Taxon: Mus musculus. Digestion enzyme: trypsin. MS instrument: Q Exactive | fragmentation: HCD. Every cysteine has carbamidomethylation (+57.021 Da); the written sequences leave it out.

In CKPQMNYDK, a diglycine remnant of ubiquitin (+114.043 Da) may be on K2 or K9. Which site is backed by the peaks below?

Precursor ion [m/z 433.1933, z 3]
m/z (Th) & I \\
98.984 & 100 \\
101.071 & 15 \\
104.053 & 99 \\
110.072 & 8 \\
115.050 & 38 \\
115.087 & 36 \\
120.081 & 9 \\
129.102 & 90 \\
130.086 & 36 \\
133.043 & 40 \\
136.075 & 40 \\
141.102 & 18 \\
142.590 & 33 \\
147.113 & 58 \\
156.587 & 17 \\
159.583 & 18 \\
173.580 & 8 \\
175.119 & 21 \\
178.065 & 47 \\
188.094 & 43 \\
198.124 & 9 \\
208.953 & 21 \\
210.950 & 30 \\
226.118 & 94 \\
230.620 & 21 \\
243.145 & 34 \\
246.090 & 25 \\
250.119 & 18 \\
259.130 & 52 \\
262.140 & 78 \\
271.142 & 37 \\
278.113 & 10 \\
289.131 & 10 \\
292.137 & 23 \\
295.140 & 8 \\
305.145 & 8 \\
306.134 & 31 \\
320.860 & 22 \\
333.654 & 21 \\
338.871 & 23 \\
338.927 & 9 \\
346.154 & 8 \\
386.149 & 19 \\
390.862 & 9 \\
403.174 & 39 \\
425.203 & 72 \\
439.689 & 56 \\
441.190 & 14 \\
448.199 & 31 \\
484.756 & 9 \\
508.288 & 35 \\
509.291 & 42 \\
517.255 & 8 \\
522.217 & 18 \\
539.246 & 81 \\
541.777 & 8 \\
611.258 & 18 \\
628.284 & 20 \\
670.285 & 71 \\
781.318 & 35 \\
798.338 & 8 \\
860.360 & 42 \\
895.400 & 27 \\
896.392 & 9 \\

The site that agrees with y2 at 262.140, y3 at 425.203 and y5 at 670.285 is K2 and not K9. Site = K2; peptide = CK[GG]PQMNYDK.

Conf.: firm, 99%
Assigned peaks: 147.113 is y1; 262.140 is y2; 425.203 is y3; 539.246 is y4; 670.285 is y5; 798.338 is y6; 895.400 is y7; 448.199 is y7(2+); 403.174 is b2; 628.284 is b4; 129.102 is y1-H2O; 130.086 is y1-NH3; 522.217 is y4-NH3; 781.318 is y6-NH3; 439.689 is y7-NH3(2+); 386.149 is b2-NH3; 611.258 is b4-NH3; 306.134 is b4-NH3(2+); 133.043 is a1; 198.124 is int PQ-CO; 226.118 is int PQ; 246.090 is int MN; 250.119 is int NY-CO; 278.113 is int NY; 101.071 is imm(Q); 104.053 is imm(M); 136.075 is imm(Y)